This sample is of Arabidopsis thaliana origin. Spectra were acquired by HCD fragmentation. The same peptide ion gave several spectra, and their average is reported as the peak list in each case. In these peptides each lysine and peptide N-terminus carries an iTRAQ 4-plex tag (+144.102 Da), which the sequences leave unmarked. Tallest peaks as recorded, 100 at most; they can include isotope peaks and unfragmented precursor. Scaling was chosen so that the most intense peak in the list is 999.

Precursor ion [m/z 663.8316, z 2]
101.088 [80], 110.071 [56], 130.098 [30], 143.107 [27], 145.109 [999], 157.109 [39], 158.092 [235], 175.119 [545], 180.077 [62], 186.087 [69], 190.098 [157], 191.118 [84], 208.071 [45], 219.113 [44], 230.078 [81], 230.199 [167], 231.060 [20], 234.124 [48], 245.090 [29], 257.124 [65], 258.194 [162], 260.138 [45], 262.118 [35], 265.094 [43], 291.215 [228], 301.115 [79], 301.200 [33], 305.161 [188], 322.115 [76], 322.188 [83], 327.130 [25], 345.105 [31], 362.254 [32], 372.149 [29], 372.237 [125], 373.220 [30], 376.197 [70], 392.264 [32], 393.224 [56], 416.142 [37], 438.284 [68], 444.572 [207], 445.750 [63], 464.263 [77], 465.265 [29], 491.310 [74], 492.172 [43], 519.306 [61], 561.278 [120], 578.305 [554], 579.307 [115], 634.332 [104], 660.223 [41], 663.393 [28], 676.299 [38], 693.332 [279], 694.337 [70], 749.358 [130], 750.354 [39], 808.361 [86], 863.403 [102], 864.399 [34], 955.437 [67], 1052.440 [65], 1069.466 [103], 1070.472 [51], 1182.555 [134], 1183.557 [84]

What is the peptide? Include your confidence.
1) LNFDDNAAFR - 99%

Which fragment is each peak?
m/z 145.109: cleaved tag
m/z 157.109: y1-H2O
m/z 158.092: y1-NH3
m/z 175.119: y1
m/z 186.087: int. NA
m/z 191.118: int. AF-CO
m/z 219.113: int. AF
m/z 230.078: int. DN
m/z 230.199: a1
m/z 231.060: int. DD
m/z 234.124: int. NF-CO
m/z 257.124: int. NAA
m/z 258.194: b1
m/z 262.118: int. NF
m/z 301.115: int. DNA
m/z 305.161: y2-NH3
m/z 322.188: y2
m/z 345.105: int. DDN
m/z 372.149: int. DNAA
m/z 372.237: b2
m/z 376.197: y3-NH3
m/z 393.224: y3
m/z 416.142: int. DDNA
m/z 464.263: y4
m/z 465.265: y4 iso1
m/z 491.310: a3
m/z 492.172: int. NFDD
m/z 519.306: b3
m/z 561.278: y5-NH3
m/z 578.305: y5
m/z 579.307: y5 iso1
m/z 634.332: b4
m/z 693.332: y6
m/z 694.337: y6 iso1
m/z 749.358: b5
m/z 750.354: b5 iso1
m/z 808.361: y7
m/z 863.403: b6
m/z 864.399: b6 iso1
m/z 1052.440: y9-NH3
m/z 1069.466: y9
m/z 1070.472: y9 iso1

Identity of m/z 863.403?
It is b6 at m/z 863.403: the first 6 residues (LNFDDN), charge 1+.